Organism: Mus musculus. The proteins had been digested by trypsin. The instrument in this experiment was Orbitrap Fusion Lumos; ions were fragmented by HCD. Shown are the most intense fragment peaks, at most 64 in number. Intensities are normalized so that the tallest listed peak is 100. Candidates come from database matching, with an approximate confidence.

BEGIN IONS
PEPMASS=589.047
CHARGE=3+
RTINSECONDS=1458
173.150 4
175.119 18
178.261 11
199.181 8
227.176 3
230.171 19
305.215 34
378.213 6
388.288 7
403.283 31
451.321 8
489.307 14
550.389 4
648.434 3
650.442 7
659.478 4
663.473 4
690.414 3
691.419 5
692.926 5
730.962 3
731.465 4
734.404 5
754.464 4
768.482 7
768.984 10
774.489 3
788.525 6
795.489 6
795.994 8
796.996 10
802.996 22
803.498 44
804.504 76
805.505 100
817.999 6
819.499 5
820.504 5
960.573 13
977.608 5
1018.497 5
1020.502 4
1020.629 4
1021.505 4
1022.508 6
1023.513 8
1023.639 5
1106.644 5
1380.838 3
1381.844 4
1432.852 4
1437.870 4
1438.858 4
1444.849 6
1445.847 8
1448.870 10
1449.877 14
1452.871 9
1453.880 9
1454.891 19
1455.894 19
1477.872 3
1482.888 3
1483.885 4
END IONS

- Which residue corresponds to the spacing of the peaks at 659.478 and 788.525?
  They sit 129.047 apart, and that matches glutamate (E) (residue mass 129.043).

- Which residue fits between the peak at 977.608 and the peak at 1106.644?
  The observed gap, 129.036, agrees with the residue mass of glutamate (E), 129.043.

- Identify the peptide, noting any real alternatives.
  #1 LIK[+304.2071]EGDVVK[+304.2071]R (prob. 98%)

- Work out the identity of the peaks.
  305.215 → intact tag
403.283 → y4^2+
175.119 → y1
489.307 → y6^2+
960.573 → b6
199.181 → a2
788.525 → b4
977.608 → y6
1106.644 → y7
659.478 → b3
227.176 → b2

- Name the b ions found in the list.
  b2, b3, b4 and b6.